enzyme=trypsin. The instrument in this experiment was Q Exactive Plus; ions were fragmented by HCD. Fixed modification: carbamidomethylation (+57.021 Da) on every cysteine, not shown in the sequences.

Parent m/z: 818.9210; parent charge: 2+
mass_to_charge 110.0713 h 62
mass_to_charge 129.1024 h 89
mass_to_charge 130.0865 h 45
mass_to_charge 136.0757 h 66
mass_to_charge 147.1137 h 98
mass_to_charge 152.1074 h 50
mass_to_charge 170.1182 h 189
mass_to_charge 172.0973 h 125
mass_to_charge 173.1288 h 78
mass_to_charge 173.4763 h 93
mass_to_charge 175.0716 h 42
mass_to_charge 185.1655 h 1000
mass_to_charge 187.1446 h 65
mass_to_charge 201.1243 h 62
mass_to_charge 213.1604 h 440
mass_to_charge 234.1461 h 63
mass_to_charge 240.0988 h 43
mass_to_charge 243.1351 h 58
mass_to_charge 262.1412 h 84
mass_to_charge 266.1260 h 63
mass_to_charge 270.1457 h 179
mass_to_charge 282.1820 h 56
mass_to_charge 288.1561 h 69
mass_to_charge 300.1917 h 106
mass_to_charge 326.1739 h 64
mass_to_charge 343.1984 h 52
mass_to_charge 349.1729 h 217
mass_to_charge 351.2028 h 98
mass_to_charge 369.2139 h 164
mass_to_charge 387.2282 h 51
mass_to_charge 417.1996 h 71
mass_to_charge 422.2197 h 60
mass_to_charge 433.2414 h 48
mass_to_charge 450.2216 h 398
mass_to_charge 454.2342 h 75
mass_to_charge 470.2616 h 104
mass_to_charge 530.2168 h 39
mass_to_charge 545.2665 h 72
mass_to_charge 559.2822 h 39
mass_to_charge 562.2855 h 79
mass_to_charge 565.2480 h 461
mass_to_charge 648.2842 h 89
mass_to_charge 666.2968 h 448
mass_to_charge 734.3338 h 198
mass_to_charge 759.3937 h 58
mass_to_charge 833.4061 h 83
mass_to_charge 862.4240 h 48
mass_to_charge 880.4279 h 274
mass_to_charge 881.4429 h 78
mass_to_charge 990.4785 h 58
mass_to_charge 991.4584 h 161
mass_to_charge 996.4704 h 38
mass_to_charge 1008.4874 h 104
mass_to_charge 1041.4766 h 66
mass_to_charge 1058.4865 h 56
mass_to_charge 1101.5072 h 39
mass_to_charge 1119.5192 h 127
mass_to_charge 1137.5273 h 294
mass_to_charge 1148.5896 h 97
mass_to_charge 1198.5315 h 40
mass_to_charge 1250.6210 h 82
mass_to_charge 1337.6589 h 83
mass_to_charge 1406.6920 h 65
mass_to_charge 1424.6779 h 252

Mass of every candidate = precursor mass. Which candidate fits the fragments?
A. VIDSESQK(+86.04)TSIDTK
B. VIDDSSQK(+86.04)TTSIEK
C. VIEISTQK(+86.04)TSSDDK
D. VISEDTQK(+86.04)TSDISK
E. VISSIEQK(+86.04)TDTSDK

VISSIEQK(+86.04)TDTSDK, listed as E. Looking at matched b and y ions, we get 3 for A, 3 for B, 4 for C, 6 for D and 15 for E.

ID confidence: 90%
Ions assigned: [(147.1137, "y1+"), (262.1412, "y2+"), (349.1729, "y3+"), (450.2216, "y4+"), (565.2480, "y5+"), (666.2968, "y6+"), (880.4279, "y7+"), (1008.4874, "y8+"), (1137.5273, "y9+"), (1250.6210, "y10+"), (1337.6589, "y11+"), (1424.6779, "y12+"), (213.1604, "b2+"), (300.1917, "b3+"), (387.2282, "b4+"), (129.1024, "y1-H2O+"), (130.0865, "y1-NH3+"), (648.2842, "y6-H2O+"), (862.4240, "y7-H2O+"), (990.4785, "y8-H2O+"), (991.4584, "y8-NH3+"), (1119.5192, "y9-H2O+"), (282.1820, "b3-H2O+"), (369.2139, "b4-H2O+"), (185.1655, "a2+"), (173.1288, "internal-IS-CO"), (175.0716, "internal-SS"), (201.1243, "internal-IS"), (243.1351, "internal-IE"), (270.1457, "internal-ISS-H2O"), (288.1561, "internal-ISS"), (343.1984, "internal-QK(+86.04)"), (417.1996, "internal-SSIE")]